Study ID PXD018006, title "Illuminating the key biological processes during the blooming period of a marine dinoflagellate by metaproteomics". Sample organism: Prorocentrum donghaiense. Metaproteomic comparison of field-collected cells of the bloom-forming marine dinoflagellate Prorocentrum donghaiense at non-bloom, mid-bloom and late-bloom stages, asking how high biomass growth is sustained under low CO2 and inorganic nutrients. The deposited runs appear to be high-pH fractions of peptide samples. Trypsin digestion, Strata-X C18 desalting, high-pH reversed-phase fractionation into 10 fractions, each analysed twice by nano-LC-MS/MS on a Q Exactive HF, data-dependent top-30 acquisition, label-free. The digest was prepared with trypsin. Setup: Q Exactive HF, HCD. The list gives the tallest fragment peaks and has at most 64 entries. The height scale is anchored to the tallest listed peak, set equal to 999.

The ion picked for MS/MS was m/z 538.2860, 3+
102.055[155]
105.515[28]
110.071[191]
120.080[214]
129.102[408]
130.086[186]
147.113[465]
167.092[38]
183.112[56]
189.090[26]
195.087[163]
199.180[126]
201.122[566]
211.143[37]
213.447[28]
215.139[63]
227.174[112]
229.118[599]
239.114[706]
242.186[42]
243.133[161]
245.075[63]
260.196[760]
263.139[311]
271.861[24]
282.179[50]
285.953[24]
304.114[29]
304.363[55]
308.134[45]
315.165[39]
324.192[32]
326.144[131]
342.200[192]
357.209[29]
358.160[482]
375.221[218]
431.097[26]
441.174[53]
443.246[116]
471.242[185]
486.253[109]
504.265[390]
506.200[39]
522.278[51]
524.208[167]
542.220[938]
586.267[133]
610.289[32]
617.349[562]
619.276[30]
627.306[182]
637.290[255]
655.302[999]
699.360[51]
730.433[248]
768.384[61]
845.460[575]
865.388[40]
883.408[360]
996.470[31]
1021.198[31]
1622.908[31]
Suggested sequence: THSTDILDLLEDLK
Match confidence: 0.50
Next best: THSTDILDLLEDIK 0.50
Ions assigned for the leading candidate: 102.055 [imm E]; 110.071 [imm H]; 129.102 [y1-H2O]; 130.086 [y1-NH3]; 147.113 [y1]; 199.180 [IL-CO internal]; 201.122 [DI-CO internal]; 215.139 [LE-CO internal]; 227.174 [IL internal]; 229.118 [DI internal]; 239.114 [b2]; 242.186 [y2-H2O]; 243.133 [LE internal]; 245.075 [ED internal]; 260.196 [y2]; 304.114 [STD internal]; 308.134 [b3-H2O]; 326.144 [b3]; 342.200 [DIL internal]; 357.209 [y3-H2O]; 358.160 [LED internal]; 375.221 [y3]; 441.174 [HSTD internal]; 443.246 [TDIL internal]; 471.242 [DLLE internal]; 486.253 [y4-H2O]; 504.265 [y4]; 524.208 [b5-H2O]; 542.220 [b5]; 617.349 [y5]; 627.306 [a6]; 637.290 [b6-H2O]; 655.302 [b6]; 730.433 [y6]; 768.384 [b7]; 845.460 [y7]; 883.408 [b8]